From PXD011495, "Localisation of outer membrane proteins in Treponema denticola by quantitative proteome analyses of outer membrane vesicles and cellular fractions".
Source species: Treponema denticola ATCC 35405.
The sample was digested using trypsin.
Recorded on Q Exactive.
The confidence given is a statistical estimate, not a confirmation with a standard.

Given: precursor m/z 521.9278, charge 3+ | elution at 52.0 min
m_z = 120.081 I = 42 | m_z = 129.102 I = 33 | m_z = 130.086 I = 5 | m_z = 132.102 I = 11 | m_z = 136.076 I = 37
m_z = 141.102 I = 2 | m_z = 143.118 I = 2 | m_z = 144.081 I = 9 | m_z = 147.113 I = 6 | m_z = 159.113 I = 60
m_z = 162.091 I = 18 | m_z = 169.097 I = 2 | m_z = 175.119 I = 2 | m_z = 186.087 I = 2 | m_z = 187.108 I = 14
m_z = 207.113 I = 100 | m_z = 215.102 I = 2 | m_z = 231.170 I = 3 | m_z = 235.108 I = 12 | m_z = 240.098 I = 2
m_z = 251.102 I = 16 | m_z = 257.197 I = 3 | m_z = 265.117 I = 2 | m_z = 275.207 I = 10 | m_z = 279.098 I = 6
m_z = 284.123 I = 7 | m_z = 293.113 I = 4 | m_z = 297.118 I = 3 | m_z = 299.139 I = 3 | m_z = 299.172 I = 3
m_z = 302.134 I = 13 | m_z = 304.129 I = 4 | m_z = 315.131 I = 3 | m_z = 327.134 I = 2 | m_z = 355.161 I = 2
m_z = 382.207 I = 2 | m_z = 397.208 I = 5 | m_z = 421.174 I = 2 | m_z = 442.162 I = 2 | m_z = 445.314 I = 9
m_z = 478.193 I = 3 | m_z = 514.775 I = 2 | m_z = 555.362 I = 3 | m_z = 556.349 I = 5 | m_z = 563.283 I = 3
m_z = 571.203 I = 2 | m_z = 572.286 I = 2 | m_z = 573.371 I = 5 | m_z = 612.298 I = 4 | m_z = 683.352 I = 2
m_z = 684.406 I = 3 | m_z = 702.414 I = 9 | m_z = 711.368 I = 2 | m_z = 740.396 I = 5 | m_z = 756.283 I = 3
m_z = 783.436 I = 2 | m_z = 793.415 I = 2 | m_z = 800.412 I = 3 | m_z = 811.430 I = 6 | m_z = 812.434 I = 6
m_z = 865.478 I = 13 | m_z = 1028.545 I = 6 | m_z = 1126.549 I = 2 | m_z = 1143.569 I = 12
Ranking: {"SFSVDYYEQGIKK": 0.99}
Chemical formula: C72H106N16O23
Calculated mass: 1562.7617 Da
From protein: Iron compound ABC transporter, periplasmic iron compound-binding protein, putative (TDE_0748, Q73PP9)
Location: 47-59
Precursor neutral mass: 1562.762 Da
Stretches of unproven order: S1-F2, S3-V4, G10-I11
What each peak is: a2 = 207.11, int. SV-CO = 159.11, imm. F = 120.08, imm. Y = 136.08, y1-H2O = 129.10, int. DY-CO = 251.10, int. SV = 187.11, y7 = 865.48, int. SVD = 302.13, y9 = 1143.57, b2 = 235.11, y2 = 275.21, y4 = 445.31, y6 = 702.41, int. SVD-H2O = 284.12, y1 = 147.11, y8 = 1028.55, int. DY = 279.10, y5-NH3 = 556.35, y1-NH3 = 130.09, y5 = 573.37, int. YE = 293.11, b3-H2O = 304.13, int. EQG = 315.13, y6-H2O = 684.41, int. EQG-H2O = 297.12, int. YY-CO = 299.14, int. QGI = 299.17, int. YEQG = 478.19, y2-H2O = 257.20, y9-H2O++ = 563.28, int. DYY = 442.16, int. VD = 215.10, int. YY = 327.13, int. QG = 186.09, y8++ = 514.78, int. YEQ = 421.17, int. SV-H2O = 169.10, int. YE-CO = 265.12, y9++ = 572.29, y9-NH3 = 1126.55, int. DYYE = 571.20